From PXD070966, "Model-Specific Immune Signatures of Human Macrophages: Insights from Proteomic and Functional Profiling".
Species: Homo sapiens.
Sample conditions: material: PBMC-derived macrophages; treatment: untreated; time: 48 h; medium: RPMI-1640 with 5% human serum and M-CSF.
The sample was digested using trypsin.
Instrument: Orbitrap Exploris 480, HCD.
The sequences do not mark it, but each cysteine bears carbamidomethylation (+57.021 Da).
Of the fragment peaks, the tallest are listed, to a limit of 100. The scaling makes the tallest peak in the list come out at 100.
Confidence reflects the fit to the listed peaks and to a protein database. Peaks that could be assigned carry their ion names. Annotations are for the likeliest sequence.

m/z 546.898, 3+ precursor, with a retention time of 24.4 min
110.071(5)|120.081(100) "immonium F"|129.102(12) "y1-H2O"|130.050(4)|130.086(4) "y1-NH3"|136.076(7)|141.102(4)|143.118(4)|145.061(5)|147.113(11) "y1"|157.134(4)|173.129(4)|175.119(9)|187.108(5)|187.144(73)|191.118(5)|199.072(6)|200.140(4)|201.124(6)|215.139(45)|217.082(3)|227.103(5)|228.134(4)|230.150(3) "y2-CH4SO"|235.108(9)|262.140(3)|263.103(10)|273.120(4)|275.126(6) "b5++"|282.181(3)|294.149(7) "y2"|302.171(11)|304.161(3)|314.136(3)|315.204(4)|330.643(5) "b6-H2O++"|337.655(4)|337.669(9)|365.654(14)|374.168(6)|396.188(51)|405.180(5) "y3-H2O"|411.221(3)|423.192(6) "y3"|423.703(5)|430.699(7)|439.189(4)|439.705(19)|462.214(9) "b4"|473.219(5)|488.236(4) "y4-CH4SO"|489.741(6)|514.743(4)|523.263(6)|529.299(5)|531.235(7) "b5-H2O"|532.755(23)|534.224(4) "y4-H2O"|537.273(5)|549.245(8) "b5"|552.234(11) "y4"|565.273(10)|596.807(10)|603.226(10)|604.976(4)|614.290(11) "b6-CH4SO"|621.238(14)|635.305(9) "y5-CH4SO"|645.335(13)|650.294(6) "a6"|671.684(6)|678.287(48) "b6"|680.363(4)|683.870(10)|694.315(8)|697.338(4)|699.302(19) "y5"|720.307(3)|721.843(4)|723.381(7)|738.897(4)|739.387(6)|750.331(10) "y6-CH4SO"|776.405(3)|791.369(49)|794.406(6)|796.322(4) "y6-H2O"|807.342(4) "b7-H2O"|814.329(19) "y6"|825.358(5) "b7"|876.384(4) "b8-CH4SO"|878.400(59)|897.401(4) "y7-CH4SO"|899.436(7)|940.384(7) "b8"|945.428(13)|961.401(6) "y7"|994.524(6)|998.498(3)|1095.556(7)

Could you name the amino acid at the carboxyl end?
Lysine [K].

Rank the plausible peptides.
RM(ox)TGSEFDFEEM(ox)K (0.99)
Probable second peptide in the scan: TLSPEFNER/2 at m/z 546.77, with y1 175.119, b2 215.139, b3 302.171, y2 304.161, y4 565.273, y5 694.315, y6 791.369, y7 878.400